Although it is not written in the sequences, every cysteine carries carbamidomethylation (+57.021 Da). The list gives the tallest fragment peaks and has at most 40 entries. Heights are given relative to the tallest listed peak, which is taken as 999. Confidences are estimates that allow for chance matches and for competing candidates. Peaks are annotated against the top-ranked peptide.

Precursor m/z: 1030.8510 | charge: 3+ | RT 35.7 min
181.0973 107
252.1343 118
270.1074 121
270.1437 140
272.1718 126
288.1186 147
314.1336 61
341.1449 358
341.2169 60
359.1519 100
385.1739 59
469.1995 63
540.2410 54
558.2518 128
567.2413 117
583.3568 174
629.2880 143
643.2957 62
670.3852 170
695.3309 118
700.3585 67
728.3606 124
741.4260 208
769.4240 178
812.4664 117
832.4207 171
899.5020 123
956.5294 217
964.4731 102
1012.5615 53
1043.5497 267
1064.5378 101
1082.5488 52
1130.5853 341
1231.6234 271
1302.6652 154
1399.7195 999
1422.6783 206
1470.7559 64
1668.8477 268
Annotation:
- internal PTA-H2O, 252.1343
- b(3)-H2O, 270.1074
- internal PTA, 270.1437
- y(2), 272.1718
- b(3), 288.1186
- internal DPT, 314.1336
- b(4)-H2O, 341.1449
- b(4), 359.1519
- internal DPTA, 385.1739
- b(6)-H2O, 469.1995
- b(7)-H2O, 540.2410
- b(7), 558.2518
- internal PEPQD, 567.2413
- y(5), 583.3568
- b(8), 629.2880
- y(6), 670.3852
- y(15)²⁺, 700.3585
- b(9), 728.3606
- y(7), 741.4260
- y(8), 812.4664
- y(9), 899.5020
- y(10), 956.5294
- y(11), 1043.5497
- b(12)-H2O, 1064.5378
- b(12), 1082.5488
- y(12), 1130.5853
- y(13), 1231.6234
- y(14), 1302.6652
- y(15), 1399.7195
- b(15), 1422.6783
- y(16), 1470.7559
- y(18), 1668.8477
Match: ASEAAGAAVKPEPQDPTAPATSSGSAASPTLPR
Posterior probability: 99%
Mods: none
Molecular formula: C130H212N38O49
Calculated monoisotopic mass: 3089.5265 Da
Cleavages seen: 20 of 32
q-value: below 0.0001
Stretches of unproven order: A1-E3, A5-A7, K10-E12, P13-D15, P16-T17, P29-L31, P32-R33

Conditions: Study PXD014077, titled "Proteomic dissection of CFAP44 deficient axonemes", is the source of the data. This one is from Leishmania mexicana MHOM/GT/2001/U1103. Conditions of this sample: strain: MHOM/GT/2001/U1103 Cas9 T7; material: flagellar skeletons (axonemes) of promastigotes; genotype: parental (Cas9 T7); extract: detergent- and salt-insoluble flagellar skeleton fraction. Proteolysis: trypsin. The instrument was Q Exactive, and the fragmentation method was HCD.